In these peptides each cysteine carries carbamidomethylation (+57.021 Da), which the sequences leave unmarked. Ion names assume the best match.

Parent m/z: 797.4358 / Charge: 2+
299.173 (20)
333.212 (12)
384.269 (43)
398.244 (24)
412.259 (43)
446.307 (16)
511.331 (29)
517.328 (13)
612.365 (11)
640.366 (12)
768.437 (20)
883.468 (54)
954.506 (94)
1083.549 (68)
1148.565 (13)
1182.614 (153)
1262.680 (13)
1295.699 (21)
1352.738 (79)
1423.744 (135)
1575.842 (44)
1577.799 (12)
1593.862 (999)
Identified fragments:
333.212	y3+
517.328	y5+
768.437	y7+
883.468	y8+
954.506	y9+
1083.549	y10+
1182.614	y11+
1295.699	y12+
1352.738	y13+
1423.744	y14+
299.173	b4+
412.259	b5+
511.331	b6+
640.366	b7+
1148.565	b12+
1593.862	p+
Interpretation: GLAGIVEADNHALSVK
Chance of being right: 99%
Other contenders: none
Mods: none; Calculated mass: 1592.8522 Da; Share of listed intensity explained: 92%; Peptide ends: one end was not made by the enzyme; Residues whose order the peaks leave open: G1-L2, N10-H11, S14-K16

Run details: Sample from Phytophthora nicotianae. Sample details: material: zoospore flagella membrane fraction; time: zoospore stage; medium: V8 liquid medium, then 2% water agar for 7 days, zoospores released in water; extract: membrane-enriched (Mem-PER), SDS-PAGE gel band in-gel tryptic digest. Peptides were produced with trypsin as the protease. Source instrument: timsTOF Pro.